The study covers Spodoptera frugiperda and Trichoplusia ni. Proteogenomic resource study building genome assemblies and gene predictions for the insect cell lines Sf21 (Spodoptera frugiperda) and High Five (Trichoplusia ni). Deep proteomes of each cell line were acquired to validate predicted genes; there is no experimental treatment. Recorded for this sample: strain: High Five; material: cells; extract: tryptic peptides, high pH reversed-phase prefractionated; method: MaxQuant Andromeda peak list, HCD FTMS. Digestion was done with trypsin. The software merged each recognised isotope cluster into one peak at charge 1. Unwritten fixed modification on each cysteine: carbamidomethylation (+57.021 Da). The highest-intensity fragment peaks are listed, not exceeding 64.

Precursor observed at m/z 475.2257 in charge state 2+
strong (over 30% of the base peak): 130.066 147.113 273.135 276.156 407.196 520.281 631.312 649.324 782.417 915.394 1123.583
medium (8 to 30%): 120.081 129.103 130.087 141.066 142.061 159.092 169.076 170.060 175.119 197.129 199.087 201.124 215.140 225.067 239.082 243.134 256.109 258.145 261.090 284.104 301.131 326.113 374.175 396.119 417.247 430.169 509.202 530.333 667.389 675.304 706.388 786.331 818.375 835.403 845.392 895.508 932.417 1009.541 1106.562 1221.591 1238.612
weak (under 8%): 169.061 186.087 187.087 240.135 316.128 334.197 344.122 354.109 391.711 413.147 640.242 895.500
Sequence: NWELMEK, probability 0.90 / NWEIMEK, probability 0.10
I/L variants: identical fragment masses.
Modified residues: none | Molecular formula: C42H64N10O13S | Monoisotopic mass: 948.4375 Da | Matched intensity: 49% | Bond coverage: 6 of 6 | Residues whose order the peaks leave open: none
Peak identities (best match): 649.32 = y5, 273.14 = a2, 520.28 = y4, 407.20 = y3, 631.31 = y5-H2O, 276.16 = y2, 147.11 = y1, 258.15 = y2-H2O, 159.09 = imm W, 129.10 = y1-H2O, 835.40 = y6, 818.38 = y6-NH3, 301.13 = b2, 284.10 = b2-NH3, 215.14 = int(EL-CO), 130.09 = y1-NH3, 261.09 = int(ME), 243.13 = int(EL), 430.17 = b3, 374.18 = int(ELM), 316.13 = int(WE), 413.15 = b3-NH3